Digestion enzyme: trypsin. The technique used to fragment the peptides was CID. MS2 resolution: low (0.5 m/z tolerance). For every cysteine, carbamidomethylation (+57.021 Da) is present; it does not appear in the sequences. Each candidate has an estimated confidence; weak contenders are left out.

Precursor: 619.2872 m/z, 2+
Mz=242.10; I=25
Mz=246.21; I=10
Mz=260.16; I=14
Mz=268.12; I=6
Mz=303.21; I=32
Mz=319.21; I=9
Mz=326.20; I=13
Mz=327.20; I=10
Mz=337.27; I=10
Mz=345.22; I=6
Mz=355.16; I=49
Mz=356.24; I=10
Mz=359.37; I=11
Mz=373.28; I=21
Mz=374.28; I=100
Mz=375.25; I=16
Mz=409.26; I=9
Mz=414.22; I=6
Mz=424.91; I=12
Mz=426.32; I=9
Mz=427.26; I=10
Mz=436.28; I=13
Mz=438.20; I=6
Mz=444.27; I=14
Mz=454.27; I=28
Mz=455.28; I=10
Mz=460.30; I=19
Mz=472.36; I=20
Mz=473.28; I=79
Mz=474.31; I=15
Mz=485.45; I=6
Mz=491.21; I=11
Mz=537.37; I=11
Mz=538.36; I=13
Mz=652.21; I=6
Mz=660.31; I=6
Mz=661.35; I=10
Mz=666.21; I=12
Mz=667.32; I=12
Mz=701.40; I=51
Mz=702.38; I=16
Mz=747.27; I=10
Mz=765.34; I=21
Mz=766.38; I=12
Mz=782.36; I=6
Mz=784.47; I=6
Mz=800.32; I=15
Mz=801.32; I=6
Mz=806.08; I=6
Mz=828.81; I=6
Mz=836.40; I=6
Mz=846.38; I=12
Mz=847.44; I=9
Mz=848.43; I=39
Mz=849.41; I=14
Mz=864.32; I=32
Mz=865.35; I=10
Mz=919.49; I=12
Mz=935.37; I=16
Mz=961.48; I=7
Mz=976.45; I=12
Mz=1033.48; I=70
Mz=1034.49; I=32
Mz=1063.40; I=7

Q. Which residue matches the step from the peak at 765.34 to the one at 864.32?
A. The difference is 98.98, which corresponds to valine (V), residue mass 99.07.

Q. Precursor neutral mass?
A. The value is 1236.560 Da, the product of (m/z − 1.00728) and 2.

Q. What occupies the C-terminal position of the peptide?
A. Arginine, symbol R.

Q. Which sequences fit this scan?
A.
- GM(+15.99)GGAM(+15.99)DLVAGAR	0.99

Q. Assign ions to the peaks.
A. 246.21 = y2, 303.21 = y3, 319.21 = b4, 374.28 = y4, 375.25 = y4+i, 424.91 = y8²⁺, 460.30 = y9²⁺, 473.28 = y5, 474.31 = y5+i, 652.21 = b7, 701.40 = y7, 702.38 = y7+i, 747.27 = b8-H2O, 765.34 = b8, 766.38 = b8+i, 836.40 = a9, 846.38 = b9-H2O, 848.43 = y8, 849.41 = y8+i, 864.32 = b9, 865.35 = b9+i, 919.49 = y9, 935.37 = b10, 976.45 = y10, 1033.48 = y11, 1034.49 = y11+i, 1063.40 = b12

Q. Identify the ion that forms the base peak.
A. Peak at m/z 374.28, assigned y4: the last 4 residues (AGAR), charge 1+.